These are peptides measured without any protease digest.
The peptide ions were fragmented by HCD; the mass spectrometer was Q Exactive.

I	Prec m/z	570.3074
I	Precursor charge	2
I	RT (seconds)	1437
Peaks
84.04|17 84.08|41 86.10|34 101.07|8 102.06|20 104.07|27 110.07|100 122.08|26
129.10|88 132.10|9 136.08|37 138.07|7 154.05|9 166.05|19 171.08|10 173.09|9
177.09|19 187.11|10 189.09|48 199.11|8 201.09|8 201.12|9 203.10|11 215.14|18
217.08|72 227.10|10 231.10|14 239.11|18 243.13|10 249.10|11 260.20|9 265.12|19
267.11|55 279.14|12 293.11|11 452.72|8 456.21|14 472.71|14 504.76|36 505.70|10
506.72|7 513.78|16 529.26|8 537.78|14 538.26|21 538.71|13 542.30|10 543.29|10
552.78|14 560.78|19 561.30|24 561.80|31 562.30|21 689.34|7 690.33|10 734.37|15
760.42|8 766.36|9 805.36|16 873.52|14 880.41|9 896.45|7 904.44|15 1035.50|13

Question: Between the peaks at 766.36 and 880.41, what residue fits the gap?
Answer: The gap amounts to 114.05; the matching residue is asparagine (N) at residue mass 114.04.

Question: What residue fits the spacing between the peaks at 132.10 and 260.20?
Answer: Spacing 128.10 -> lysine (K), residue mass 128.09.

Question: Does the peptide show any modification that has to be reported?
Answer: None.

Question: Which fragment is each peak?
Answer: [(132.10, "y1+ +L"), (260.20, "y2+ +K"), (760.42, "y6+"), (873.52, "y7+ +L"), (267.11, "b2+ +HE"), (766.36, "b6+"), (880.41, "b7+ +N"), (504.76, "b8++ +K"), (249.10, "b2-H2O+"), (239.11, "a2+"), (561.30, "precursor-H2O++"), (561.80, "precursor-NH3++"), (84.04, "immonium E-H2O"), (84.08, "immonium K-NH3"), (86.10, "immonium L/I"), (102.06, "immonium E"), (110.07, "immonium H")]

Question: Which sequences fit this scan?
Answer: HELKEENKL
Chance of being right: 99%
Other possibilities: none close

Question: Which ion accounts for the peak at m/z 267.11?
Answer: The peak at m/z 267.11 is assigned to b2+, which represents the first 2 residues (HE), charge 1+.

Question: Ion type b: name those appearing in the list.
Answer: b2, b6, b7 and b8.

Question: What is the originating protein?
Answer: TNFAIP3-interacting protein 3 (TNIP3, Q96KP6), residues 132 to 140.